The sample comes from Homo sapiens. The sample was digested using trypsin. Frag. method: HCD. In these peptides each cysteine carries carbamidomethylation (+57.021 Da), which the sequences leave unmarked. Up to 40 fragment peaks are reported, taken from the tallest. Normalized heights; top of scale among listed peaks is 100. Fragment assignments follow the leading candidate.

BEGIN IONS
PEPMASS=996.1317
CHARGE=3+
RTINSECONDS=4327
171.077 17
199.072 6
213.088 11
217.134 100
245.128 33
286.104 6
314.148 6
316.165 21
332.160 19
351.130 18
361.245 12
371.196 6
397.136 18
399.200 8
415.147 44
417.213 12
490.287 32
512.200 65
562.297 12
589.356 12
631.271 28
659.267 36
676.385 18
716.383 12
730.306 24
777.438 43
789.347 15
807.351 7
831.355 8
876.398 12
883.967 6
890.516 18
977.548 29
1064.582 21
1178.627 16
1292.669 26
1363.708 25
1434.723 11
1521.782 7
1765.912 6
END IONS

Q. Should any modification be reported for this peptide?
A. Yes. Modification list: cyclisation to pyroglutamate on the N-terminus.

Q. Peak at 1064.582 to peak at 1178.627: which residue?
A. Between the peaks lies a gap of 114.045, matching asparagine (N), for which the residue mass is 114.043.

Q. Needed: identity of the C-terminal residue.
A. Lysine (K).

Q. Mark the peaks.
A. 171.077 is a2; 199.072 is b2; 213.088 is int DP; 217.134 is int PF-CO; 245.128 is int PF; 314.148 is int PFS-H2O; 316.165 is int PFA; 332.160 is int PFS; 361.245 is y3; 397.136 is b4-H2O; 415.147 is b4; 417.213 is int PFAT; 490.287 is y4; 512.200 is b5; 589.356 is y5; 631.271 is a6; 659.267 is b6; 676.385 is y6; 730.306 is b7; 777.438 is y7; 831.355 is b8; 890.516 is y8; 977.548 is y9; 1064.582 is y10; 1178.627 is y11; 1292.669 is y12; 1363.708 is y13; 1521.782 is y15; 1765.912 is y17

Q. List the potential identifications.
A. [Gln->pyro-Glu]-QSTDPFATSSTDPFSAANNSSITSVETLK
Certainty: 99%

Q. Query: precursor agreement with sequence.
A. The expected m/z is 996.1315, making the error +0.2 ppm.

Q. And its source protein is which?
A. Epidermal growth factor receptor substrate 15 (EPS15, P42566), residues 661 to 689.

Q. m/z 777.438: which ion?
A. The ion y7 accounts for m/z 777.438: the last 7 residues (TSVETLK), charge 1+.